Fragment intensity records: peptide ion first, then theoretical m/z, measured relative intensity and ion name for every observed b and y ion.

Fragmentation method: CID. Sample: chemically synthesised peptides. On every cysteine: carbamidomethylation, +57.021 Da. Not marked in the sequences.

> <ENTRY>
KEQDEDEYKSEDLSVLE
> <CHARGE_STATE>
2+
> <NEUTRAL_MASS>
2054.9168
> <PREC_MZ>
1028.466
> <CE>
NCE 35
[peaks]
360.213 1 "y3"
386.203 2 "b3"
447.245 2 "y4"
501.230 12 "b4"
510.266 1 "y9++"
519.207 1 "b8++"
560.329 5 "y5"
583.254 1 "b9++"
626.770 1 "b10++"
630.273 6 "b5"
656.319 1 "y11++"
675.356 2 "y6"
691.291 3 "b11++"
713.833 1 "y12++"
745.300 23 "b6"
748.805 7 "b12++"
778.354 1 "y13++"
804.399 2 "y7"
805.347 17 "b13++"
835.868 2 "y14++"
848.863 15 "b14++"
874.342 21 "b7"
891.431 7 "y8"
898.397 74 "b15++"
899.897 10 "y15++"
954.939 100 "b16++"
964.418 4 "y16++"
1019.526 10 "y9"
1037.406 26 "b8"
1165.501 27 "b9"
1182.589 12 "y10"
1252.533 4 "b10"
1311.631 13 "y11"
1381.575 12 "b11"
1426.658 5 "y12"
1496.602 21 "b12"
1555.701 11 "y13"
1609.686 11 "b13"
1670.728 2 "y14"
1696.718 3 "b14"
1795.787 1 "b15"
1798.786 1 "y15"
1908.871 1 "b16"
1927.829 1 "y16"
//

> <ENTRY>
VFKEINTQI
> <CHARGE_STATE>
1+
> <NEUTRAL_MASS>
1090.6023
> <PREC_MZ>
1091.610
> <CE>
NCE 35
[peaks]
361.208 5 "y3"
375.239 5 "b3"
475.251 7 "y4"
504.282 32 "b4"
588.335 4 "y5"
617.366 50 "b5"
717.378 2 "y6"
731.409 31 "b6"
832.456 49 "b7"
845.473 45 "y7"
960.515 100 "b8"
992.541 4 "y8"
//

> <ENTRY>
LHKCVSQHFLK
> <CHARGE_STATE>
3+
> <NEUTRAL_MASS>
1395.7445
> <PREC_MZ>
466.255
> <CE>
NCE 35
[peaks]
130.602 1 "y2++"
147.113 6 "y1"
190.126 2 "b3++"
204.136 1 "y3++"
251.150 52 "b2"
260.197 7 "y2"
270.142 1 "b4++"
272.666 4 "y4++"
336.695 1 "y5++"
363.192 4 "b6++"
379.245 2 "b3"
407.265 11 "y3"
495.751 9 "b8++"
509.761 12 "y8++"
539.276 3 "b4"
544.324 16 "y4"
569.285 21 "b9++"
573.808 100 "y9++"
625.827 47 "b10++"
638.344 3 "b5"
642.338 33 "y10++"
672.383 7 "y5"
725.376 1 "b6"
759.415 14 "y6"
853.435 1 "b7"
858.483 4 "y7"
990.494 1 "b8"
1018.514 8 "y8"
1137.562 1 "b9"
1146.609 1 "y9"
//

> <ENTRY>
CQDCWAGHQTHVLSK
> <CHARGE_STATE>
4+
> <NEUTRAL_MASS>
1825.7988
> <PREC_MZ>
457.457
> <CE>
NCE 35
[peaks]
147.113 2 "y1"
174.118 1 "y3++"
195.124 4 "y5+++"
223.652 2 "y4++"
228.806 1 "y6+++"
234.145 7 "y2"
289.096 8 "b2"
292.182 2 "y5++"
317.179 9 "y8+++"
336.186 16 "y9+++"
342.706 2 "y6++"
347.229 17 "y3"
359.865 24 "y10+++"
404.123 10 "b3"
406.735 3 "y7++"
421.891 21 "y11+++"
446.297 46 "y4"
461.177 2 "b11+++"
475.235 53 "y12+++"
475.264 53 "y8++"
494.200 13 "b12+++"
503.775 88 "y9++"
513.577 65 "y13+++"
531.894 6 "b13+++"
539.294 100 "y10++"
556.263 7 "y14+++"
564.154 17 "b4"
572.208 4 "b9++"
583.356 7 "y5"
622.732 5 "b10++"
632.333 30 "y11++"
684.404 5 "y6"
691.262 15 "b11++"
712.349 1 "y12++"
740.796 1 "b12++"
750.233 9 "b5"
769.862 2 "y13++"
797.338 1 "b13++"
812.462 5 "y7"
821.271 1 "b6"
833.891 1 "y14++"
878.292 1 "b7"
949.521 1 "y8"
1006.543 1 "y9"
1015.351 1 "b8"
1244.457 1 "b10"
//

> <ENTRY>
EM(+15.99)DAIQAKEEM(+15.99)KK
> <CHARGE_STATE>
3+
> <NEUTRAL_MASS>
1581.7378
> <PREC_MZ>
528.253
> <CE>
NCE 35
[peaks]
147.113 1 "y1"
211.625 1 "y3++"
275.208 1 "y2"
277.085 1 "b2"
340.668 1 "y5++"
392.112 1 "b3"
404.715 4 "y6++"
422.243 3 "y3"
452.216 1 "b8++"
516.737 37 "b9++"
576.233 1 "b5"
581.258 1 "b10++"
596.324 37 "y10++"
653.837 100 "y11++"
654.776 85 "b11++"
680.328 5 "y5"
704.292 1 "b6"
718.823 10 "b12++"
727.355 3 "y12++"
775.329 1 "b7"
808.423 1 "y6"
879.460 1 "y7"
903.424 1 "b8"
1007.519 1 "y8"
1032.467 1 "b9"
1120.603 1 "y9"
1161.509 1 "b10"
1191.640 1 "y10"
1308.545 1 "b11"
//

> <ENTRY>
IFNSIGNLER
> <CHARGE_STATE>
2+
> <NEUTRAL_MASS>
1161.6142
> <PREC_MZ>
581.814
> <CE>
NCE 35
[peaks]
175.119 7 "y1"
261.160 18 "b2"
304.162 13 "y2"
351.201 3 "y6++"
375.203 16 "b3"
417.246 21 "y3"
451.738 26 "y8++"
462.235 19 "b4"
525.272 32 "y9++"
531.289 15 "y4"
575.319 11 "b5"
588.310 100 "y5"
632.340 2 "b6"
701.394 28 "y6"
746.383 3 "b7"
788.426 28 "y7"
859.467 4 "b8"
902.469 68 "y8"
988.510 9 "b9"
1049.537 4 "y9"
//